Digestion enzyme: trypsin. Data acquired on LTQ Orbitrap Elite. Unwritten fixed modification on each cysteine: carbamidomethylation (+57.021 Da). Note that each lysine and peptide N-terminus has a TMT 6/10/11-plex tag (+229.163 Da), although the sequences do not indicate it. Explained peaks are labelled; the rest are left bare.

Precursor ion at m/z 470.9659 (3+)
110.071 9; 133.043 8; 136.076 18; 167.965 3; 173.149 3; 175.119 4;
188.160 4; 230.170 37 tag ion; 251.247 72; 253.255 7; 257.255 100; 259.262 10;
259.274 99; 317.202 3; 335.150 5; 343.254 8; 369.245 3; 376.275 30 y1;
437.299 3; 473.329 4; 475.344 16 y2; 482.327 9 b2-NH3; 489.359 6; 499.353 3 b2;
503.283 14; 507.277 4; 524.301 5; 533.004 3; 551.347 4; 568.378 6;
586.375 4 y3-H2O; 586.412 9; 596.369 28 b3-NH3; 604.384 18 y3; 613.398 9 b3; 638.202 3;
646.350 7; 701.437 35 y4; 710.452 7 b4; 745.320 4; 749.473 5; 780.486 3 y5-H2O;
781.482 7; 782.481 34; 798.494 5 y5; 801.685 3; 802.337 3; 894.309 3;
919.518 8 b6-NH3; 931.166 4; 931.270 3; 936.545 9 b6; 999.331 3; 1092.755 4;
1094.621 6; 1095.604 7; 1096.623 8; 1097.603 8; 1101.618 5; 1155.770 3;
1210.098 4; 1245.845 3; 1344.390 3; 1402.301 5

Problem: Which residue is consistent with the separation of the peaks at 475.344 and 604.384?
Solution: The gap equals 129.040 and corresponds to glutamate (E), which has a residue mass of 129.043.

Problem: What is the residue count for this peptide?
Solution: The peptide has 8 residues.

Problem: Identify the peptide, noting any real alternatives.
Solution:
1) RLNPPEVK (99%)

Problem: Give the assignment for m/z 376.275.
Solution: m/z 376.275 is labelled y1, which refers to the last residue (K), charge 1+.

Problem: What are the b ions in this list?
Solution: b2, b3, b4 and b6.

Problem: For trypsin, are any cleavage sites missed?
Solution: 1 in total, after R1.